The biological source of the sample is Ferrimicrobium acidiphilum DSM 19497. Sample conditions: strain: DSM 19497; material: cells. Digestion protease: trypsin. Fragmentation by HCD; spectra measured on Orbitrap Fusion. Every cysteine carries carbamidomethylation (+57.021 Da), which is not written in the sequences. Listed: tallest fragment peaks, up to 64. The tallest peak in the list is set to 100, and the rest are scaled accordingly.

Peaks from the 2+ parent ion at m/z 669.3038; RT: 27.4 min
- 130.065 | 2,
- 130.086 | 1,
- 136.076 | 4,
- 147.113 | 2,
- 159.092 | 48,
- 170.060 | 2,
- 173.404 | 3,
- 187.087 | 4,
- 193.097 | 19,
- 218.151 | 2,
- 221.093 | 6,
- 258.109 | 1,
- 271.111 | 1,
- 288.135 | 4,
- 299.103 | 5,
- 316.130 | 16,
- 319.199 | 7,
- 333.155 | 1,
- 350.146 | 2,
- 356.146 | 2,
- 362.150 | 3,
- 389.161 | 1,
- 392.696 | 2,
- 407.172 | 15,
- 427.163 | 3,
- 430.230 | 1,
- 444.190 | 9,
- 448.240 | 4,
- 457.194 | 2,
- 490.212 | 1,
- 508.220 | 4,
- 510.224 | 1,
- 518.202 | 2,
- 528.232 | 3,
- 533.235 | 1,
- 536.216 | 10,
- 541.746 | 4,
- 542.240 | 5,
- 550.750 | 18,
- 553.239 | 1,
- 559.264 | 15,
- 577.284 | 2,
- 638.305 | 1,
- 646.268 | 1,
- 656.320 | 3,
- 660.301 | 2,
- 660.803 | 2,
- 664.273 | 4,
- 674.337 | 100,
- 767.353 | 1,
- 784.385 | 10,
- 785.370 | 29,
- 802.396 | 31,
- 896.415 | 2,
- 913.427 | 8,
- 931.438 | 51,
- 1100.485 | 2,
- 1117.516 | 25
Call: GYWEQPEETAK
Estimated probability: 99%
Runners-up: none
PTMs: none; Formula: C60H84N14O21; Precursor mass error: -0.4 ppm; Bonds covered: 9 of 10; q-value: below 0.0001; Species: Ferrimicrobium acidiphilum; Stretches of unproven order: G1-Y2
Fragment matches: 130.086 is y1-17, 136.076 is imm Y, 147.113 is y1, 159.092 is imm W, 193.097 is a2, 218.151 is y2, 221.093 is b2, 258.109 is EQ internal, 288.135 is WE-28 internal, 316.130 is WE internal, 319.199 is y3, 356.146 is PEE internal, 389.161 is b3-18, 392.696 is y7-18(2+), 407.172 is b3, 430.230 is y4-18, 444.190 is WEQ internal, 448.240 is y4, 457.194 is PEET internal, 508.220 is a4, 518.202 is b4-18, 528.232 is PEETA internal, 536.216 is b4, 550.750 is y9-17(2+), 559.264 is y9(2+), 577.284 is y5, 646.268 is b5-18, 656.320 is y6-18, 660.301 is precursor-18(2+), 660.803 is precursor-18(2+) isotope, 664.273 is b5, 674.337 is y6, 784.385 is y7-18, 785.370 is y7-17, 802.396 is y7, 913.427 is y8-18, 931.438 is y8, 1100.485 is y9-17, 1117.516 is y9